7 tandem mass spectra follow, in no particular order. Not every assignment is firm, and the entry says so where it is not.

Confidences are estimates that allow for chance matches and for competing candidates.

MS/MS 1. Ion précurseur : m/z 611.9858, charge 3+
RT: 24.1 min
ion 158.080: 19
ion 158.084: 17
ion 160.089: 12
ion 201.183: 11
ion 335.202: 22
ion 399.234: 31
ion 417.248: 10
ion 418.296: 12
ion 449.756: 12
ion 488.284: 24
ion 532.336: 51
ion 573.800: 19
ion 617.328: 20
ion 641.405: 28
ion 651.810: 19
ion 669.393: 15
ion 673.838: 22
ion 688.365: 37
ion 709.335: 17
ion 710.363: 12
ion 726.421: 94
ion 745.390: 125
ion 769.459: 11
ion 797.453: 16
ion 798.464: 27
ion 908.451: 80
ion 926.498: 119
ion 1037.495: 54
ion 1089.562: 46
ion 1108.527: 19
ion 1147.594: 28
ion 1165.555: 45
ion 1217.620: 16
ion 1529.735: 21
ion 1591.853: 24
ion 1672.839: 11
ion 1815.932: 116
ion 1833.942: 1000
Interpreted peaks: 417.248 -> y3, 488.284 -> y4, 617.328 -> y5, 688.365 -> y6, 745.390 -> y7, 908.451 -> y8, 1037.495 -> y9, 1108.527 -> y10, 1165.555 -> y11, 651.810 -> y12²⁺, 418.296 -> b1, 532.336 -> b3, 669.393 -> b4, 335.202 -> b4²⁺, 726.421 -> b5, 797.453 -> b6, 399.234 -> b6²⁺, 926.498 -> b7, 1089.562 -> b8, 573.800 -> b9²⁺, 1217.620 -> b10, 673.838 -> b11²⁺, 641.405 -> a4, 769.459 -> a6, 1833.942 -> prec
ID: [+304.2054]-IGGHGAEYGAEALER (prob. 99%)

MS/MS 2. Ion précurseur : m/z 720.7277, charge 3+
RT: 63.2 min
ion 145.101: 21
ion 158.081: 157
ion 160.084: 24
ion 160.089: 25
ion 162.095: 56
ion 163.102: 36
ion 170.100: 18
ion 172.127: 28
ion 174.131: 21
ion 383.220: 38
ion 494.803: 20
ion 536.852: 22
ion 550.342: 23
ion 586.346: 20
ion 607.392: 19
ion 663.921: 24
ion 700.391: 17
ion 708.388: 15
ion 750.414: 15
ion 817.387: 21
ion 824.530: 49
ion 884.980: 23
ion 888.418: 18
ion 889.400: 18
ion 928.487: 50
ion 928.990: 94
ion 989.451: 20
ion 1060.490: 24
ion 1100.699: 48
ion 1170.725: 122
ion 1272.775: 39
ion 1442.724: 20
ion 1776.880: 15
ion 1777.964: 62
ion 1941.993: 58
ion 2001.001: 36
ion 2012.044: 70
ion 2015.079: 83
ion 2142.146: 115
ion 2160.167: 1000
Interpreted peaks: 383.220 -> y3, 989.451 -> y9, 1060.490 -> y10, 884.980 -> y13²⁺, 824.530 -> b2, 1100.699 -> b4, 1272.775 -> b6, 1777.964 -> b11, 2160.167 -> prec
ID: [+304.2054]-SK[+304.2054]YLATASTMDHAR (prob. 90%)

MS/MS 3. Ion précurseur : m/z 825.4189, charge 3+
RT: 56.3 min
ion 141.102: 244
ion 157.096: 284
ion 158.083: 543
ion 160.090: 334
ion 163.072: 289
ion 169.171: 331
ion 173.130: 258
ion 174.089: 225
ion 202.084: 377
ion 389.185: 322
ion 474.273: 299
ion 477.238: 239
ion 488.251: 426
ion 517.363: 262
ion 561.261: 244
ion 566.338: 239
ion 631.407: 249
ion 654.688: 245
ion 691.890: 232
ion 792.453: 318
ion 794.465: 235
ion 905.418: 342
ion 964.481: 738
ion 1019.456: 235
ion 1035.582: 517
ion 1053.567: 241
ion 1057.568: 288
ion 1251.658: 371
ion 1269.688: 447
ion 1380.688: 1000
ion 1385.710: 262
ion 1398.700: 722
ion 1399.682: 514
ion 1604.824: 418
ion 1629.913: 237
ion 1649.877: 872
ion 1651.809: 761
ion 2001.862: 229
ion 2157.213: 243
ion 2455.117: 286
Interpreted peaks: nothing assigned
ID: no confident match

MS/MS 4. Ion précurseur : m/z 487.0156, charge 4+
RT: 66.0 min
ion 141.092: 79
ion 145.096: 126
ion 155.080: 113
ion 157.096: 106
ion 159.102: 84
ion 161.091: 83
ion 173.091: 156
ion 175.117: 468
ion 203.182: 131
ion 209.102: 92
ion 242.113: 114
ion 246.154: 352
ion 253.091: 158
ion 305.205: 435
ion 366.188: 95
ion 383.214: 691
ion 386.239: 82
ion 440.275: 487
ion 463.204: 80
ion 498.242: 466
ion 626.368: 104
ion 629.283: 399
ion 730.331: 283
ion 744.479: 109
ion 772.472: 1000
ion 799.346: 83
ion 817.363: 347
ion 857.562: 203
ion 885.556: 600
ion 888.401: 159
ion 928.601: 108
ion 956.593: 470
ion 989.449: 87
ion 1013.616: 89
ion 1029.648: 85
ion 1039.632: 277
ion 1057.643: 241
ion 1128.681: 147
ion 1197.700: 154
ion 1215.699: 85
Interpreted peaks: nothing assigned
ID: not identified

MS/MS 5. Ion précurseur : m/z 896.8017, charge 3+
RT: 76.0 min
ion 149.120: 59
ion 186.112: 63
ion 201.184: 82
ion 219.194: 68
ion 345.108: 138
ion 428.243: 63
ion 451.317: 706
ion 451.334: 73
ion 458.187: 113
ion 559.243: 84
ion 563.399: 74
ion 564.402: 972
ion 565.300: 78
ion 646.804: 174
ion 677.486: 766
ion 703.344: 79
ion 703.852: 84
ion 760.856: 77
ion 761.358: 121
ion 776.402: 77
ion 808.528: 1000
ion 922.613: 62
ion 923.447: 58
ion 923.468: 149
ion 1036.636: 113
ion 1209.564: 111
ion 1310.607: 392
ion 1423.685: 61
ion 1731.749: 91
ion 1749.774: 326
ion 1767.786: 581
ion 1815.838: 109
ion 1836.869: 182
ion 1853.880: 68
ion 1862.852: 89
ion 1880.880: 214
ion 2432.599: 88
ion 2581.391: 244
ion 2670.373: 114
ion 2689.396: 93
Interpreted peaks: 451.317 -> y1, 564.402 -> y2, 677.486 -> y3, 808.528 -> y4, 1036.636 -> y6
ID: [+304.2054]-QMVDMLVESSNNVEMILK[+304.2054] (prob. 70%)

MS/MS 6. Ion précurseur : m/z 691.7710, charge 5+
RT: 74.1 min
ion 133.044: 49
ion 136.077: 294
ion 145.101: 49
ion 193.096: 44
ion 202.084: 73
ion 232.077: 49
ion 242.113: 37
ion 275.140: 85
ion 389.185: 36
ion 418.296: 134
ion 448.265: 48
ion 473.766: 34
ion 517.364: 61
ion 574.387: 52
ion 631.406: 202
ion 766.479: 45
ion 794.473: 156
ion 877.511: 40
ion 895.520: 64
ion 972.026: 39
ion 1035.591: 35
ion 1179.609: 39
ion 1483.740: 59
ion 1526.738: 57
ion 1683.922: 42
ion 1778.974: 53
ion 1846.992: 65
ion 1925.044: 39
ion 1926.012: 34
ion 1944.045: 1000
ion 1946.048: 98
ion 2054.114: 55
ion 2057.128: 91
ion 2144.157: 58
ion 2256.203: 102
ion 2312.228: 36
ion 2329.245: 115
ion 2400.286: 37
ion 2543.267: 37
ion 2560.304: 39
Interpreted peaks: nothing assigned
ID: no reliable match

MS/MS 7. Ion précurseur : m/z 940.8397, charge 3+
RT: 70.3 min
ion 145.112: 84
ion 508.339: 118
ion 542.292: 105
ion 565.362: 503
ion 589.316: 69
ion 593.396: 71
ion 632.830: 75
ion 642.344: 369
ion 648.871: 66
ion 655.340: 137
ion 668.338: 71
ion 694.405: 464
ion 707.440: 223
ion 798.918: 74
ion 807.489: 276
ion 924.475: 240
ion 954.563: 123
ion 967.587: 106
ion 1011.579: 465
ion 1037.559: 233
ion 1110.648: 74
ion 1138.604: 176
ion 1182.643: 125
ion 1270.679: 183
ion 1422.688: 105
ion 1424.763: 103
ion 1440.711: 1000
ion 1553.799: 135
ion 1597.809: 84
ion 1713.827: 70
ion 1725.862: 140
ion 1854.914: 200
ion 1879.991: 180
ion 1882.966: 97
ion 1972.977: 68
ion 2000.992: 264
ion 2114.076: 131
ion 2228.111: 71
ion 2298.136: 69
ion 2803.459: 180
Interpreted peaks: nothing assigned
ID: no confident match

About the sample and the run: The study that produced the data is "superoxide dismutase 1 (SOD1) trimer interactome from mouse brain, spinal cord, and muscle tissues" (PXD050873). The sample was obtained from Mus musculus. The study seeks proteins that bind SOD1 oligomers (trimers) in mouse tissues. Purified SOD1 proteins were coupled to magnetic beads and used as bait in pull-downs from wild-type mouse brain, spinal cord and skeletal muscle lysates, and bound proteins were identified by mass spectrometry; the runs here cover spinal cord and skeletal muscle pull-downs with two SOD1 mutant baits. Tissue homogenized for total protein; purified SOD1 dimer/trimer proteins covalently linked to magnetic carboxyl beads for pull-down; bound proteins eluted and identified by MALDI TOF/TOF mass spectrometry (5800 TOF/TOF), results processed in Scaffold. Proteins were proteolysed with trypsin. MS/MS acquired on 5800 TOF/TOF.